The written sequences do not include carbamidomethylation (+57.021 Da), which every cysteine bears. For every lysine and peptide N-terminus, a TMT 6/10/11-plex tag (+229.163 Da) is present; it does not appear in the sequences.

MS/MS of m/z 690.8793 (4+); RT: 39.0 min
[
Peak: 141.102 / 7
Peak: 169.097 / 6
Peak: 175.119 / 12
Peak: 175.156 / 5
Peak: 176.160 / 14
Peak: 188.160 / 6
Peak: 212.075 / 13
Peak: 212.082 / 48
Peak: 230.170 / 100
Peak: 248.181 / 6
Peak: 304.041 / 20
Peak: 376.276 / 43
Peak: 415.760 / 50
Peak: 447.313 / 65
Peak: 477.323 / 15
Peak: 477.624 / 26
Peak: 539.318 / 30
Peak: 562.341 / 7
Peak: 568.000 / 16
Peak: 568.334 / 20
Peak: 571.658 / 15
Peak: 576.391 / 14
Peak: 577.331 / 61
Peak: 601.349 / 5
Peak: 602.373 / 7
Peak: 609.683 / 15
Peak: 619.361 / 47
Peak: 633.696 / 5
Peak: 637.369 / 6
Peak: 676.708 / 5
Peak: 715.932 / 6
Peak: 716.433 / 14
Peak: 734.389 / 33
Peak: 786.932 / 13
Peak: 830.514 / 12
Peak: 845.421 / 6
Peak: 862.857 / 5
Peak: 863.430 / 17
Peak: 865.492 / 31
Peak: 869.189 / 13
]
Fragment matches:
mz,ion
376.276,y1+ +K
447.313,y2+ +A
562.341,y3+ +D
619.361,y4+ +G
734.389,y5+ +N[Deamidated]
863.430,y6+ +E
830.514,b4+
415.760,b4++
715.932,b8++
477.624,b8+++
539.318,b10+++ +AN
865.492,b11++ +N
577.331,b11+++
609.683,b12+++ +P
601.349,y4-H2O+
845.421,y6-H2O+
141.102,PA-CO internal
169.097,PA internal
230.170,cleaved tag
Putative peptide: GKADAGKDANNPAEN[Deamidated]GDAK (0.99)
Formula: C105[13C]16H198N28[15N]4O40
Monoisotopic mass: 2759.4861 Da
Bonds covered: 11 of 18
Protein: Non-histone chromosomal protein HMG-17 (Hmgn2, P09602)
Residues: 58-76
Species: Mus musculus
Measured neutral mass: 2759.488 Da

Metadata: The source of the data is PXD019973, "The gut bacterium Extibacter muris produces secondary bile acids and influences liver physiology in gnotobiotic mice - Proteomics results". Sample species: Mus musculus. Recorded for this sample: material: liver. Protein digestion was performed with trypsin. The experiment used Q Exactive HF as its mass spectrometer.